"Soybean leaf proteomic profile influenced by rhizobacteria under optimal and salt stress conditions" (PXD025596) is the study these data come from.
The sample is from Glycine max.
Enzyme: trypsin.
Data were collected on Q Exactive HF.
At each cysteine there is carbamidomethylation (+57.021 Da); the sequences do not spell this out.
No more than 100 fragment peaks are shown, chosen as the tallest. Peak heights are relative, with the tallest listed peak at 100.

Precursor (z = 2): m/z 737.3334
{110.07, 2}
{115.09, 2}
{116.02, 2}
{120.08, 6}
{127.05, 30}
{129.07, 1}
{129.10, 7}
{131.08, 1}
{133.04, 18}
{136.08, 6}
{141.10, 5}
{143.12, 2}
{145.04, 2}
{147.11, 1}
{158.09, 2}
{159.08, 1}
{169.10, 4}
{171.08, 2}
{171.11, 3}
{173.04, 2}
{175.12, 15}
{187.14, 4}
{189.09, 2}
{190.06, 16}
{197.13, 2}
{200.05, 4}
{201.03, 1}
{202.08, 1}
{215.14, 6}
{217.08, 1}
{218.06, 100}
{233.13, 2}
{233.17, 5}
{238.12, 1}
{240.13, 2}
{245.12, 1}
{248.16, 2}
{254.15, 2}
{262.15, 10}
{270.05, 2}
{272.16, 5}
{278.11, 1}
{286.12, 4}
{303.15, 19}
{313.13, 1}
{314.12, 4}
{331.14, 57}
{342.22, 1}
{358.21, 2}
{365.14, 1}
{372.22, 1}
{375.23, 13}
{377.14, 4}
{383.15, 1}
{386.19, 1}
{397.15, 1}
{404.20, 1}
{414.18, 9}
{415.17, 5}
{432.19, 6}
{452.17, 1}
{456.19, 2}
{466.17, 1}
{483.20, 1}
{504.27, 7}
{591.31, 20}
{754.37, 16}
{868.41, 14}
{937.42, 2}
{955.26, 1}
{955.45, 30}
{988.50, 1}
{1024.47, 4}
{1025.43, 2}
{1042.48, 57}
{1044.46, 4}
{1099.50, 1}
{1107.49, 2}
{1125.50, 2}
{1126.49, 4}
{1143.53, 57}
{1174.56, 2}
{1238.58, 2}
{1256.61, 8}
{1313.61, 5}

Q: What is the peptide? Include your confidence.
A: CGLTSSNYSELSR 99%

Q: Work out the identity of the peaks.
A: y1+ (175.12), y2+ (262.15), y3+ (375.23), y4+ (504.27), y5+ (591.31), y6+ (754.37), y7+ (868.41), y8+ (955.45), y9+ (1042.48), y10+ (1143.53), y11+ (1256.61), b2+ (218.06), b3+ (331.14), b4+ (432.19), y1-NH3+ (158.09), y2-NH3+ (245.12), y3-NH3+ (358.21), y9-H2O+ (1024.47), y10-NH3+ (1126.49), b2-H2O+ (200.05), b3-H2O+ (313.13), b4-H2O+ (414.18), a1+ (133.04), a2+ (190.06), a3+ (303.15), a4+ (404.20), int(GL-CO) (143.12), int(TS-H2O) (171.08), int(GL) (171.11), int(LT-CO) (187.14), int(TS) (189.09), int(LT-H2O) (197.13), int(SN) (202.08), int(LT) (215.14), int(SE) (217.08), int(GLT-H2O) (254.15), int(GLT) (272.16), int(NY) (278.11), int(SNY) (365.14), int(SSNY) (452.17), imm(Y) (136.08)